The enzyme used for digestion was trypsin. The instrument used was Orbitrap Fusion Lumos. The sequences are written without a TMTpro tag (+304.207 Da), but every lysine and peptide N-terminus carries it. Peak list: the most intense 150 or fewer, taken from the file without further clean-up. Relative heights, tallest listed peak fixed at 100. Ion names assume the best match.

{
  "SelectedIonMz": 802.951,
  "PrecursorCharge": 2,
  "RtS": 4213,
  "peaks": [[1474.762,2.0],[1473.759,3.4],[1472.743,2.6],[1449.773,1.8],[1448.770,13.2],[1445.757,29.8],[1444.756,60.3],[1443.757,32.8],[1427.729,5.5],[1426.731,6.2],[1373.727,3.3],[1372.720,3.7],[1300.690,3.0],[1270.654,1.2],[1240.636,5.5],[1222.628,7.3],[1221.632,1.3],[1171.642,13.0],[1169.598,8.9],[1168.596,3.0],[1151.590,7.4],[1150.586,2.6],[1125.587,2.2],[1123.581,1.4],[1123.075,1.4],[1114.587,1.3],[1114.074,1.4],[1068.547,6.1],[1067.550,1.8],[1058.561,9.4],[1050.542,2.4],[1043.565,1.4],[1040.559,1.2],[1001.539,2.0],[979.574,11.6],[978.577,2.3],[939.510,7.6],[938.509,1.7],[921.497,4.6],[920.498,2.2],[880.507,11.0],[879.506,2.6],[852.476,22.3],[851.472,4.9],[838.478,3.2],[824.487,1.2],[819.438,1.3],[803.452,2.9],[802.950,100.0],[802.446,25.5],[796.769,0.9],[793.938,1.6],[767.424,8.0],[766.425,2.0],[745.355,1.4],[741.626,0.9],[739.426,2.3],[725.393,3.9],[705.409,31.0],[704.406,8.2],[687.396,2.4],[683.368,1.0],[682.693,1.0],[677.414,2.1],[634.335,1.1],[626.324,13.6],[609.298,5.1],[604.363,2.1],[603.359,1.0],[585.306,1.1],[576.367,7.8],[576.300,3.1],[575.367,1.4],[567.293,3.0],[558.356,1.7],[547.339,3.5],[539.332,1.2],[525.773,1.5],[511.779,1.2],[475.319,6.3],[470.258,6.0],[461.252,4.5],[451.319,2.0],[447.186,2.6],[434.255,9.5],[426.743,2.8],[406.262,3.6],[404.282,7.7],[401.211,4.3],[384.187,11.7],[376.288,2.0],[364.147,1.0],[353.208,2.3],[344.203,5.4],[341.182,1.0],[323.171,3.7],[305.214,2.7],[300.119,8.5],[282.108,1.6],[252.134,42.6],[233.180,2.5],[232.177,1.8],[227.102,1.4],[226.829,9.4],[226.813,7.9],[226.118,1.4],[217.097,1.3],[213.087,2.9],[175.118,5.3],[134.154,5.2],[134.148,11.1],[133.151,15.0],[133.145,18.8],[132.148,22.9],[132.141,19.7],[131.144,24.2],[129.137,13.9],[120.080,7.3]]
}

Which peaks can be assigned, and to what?
175.118 → y1
401.211 → y3
626.324 → y5
725.393 → y6
838.478 → y7
1001.539 → y8
1058.561 → y9
1171.642 → y10
434.255 → b1
547.339 → b2
604.363 → b3
767.424 → b4
880.507 → b5
979.574 → b6
384.187 → y3-NH3
609.298 → y5-NH3
1040.559 → y9-H2O
406.262 → a1
576.367 → a3
739.426 → a4
793.938 → precursor-H2O(2+)
802.950 → precursor(2+)
323.171 → internal PQP
305.214 → intact tag
129.137 → reporter
131.144 → reporter
132.141 → reporter
132.148 → reporter
133.145 → reporter
133.151 → reporter
134.148 → reporter
134.154 → reporter
803.452 → precursor(2+) M+1

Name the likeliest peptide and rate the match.
1) ELGYLVPQPER [99%]